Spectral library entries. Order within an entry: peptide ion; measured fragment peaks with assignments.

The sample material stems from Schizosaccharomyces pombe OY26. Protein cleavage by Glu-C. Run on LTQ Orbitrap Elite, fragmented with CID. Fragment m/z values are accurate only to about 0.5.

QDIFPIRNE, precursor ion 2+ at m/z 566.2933
[197.98,2]
[226.01,10] = b2-18
[226.94,2]
[244.02,5]
[294.12,2]
[312.10,3]
[314.83,4]
[328.72,1]
[339.18,7] = b3-18
[340.29,6]
[357.18,13] = b3
[388.41,5]
[418.23,9] = y3
[419.22,2] = y3 isotope
[426.91,2]
[440.29,2]
[458.26,5]
[459.27,7]
[462.06,2]
[476.19,3]
[484.07,7]
[486.25,11] = b4-18
[487.22,8]
[492.79,5]
[504.38,8] = b4
[507.74,2]
[511.28,2]
[512.19,1]
[517.69,1]
[518.61,2]
[520.21,3]
[522.48,2]
[531.27,4] = y4
[534.92,2]
[539.11,3]
[583.55,2]
[591.46,1]
[610.25,3] = y5-18
[611.37,6] = y5-17
[612.64,2]
[618.34,2]
[628.38,100] = y5
[629.35,17] = y5 isotope
[640.32,2]
[646.11,1]
[653.09,2]
[654.22,2]
[656.47,4]
[657.34,2]
[664.29,2]
[686.37,1]
[688.12,4]
[695.71,2]
[705.42,2]
[712.94,2]
[714.29,3] = b6
[734.17,2]
[736.01,5]
[774.21,2]
[775.39,34] = y6
[776.42,7] = y6 isotope
[871.48,3] = y7-17
[888.50,13] = y7
[889.44,4] = y7 isotope
How sure: 0.99

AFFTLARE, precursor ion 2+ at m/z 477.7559
[148.13,5] = y1
[191.06,36] = a2
[219.01,34] = b2
[221.12,3]
[249.02,12]
[304.14,16] = y2
[321.15,13]
[359.66,33] = y6-18^2+
[366.12,15] = b3
[367.19,4] = b3 isotope
[368.66,22] = y6^2+
[369.35,3]
[375.11,72] = y3
[376.04,7] = y3 isotope
[390.19,7]
[395.22,11]
[404.30,7]
[415.19,4]
[422.12,4]
[431.18,3]
[433.17,10] = y7-18^2+
[434.00,5]
[439.17,3] = a4
[441.17,5]
[442.21,7] = y7^2+
[445.99,3]
[447.14,6]
[448.37,4]
[449.27,11] = b4-18
[450.47,3]
[451.46,4]
[488.24,45] = y4
[489.16,6] = y4 isotope
[503.04,3]
[513.83,3]
[517.46,4]
[528.96,6]
[534.05,3]
[536.47,3]
[542.97,8]
[543.84,5]
[552.29,5] = a5
[562.24,21] = b5-18
[563.24,3] = b5-18 isotope
[564.61,5]
[571.32,2] = y5-18
[580.44,21]
[581.34,4]
[582.57,3]
[586.12,4]
[586.86,2]
[588.04,4]
[589.27,60] = y5
[590.27,12] = y5 isotope
[598.98,3]
[599.62,3]
[633.46,4]
[651.40,8] = b6
[718.29,25] = y6-18
[719.62,6]
[736.35,100] = y6
[737.37,21] = y6 isotope
[807.36,14] = b7
[808.63,8]
How sure: 0.99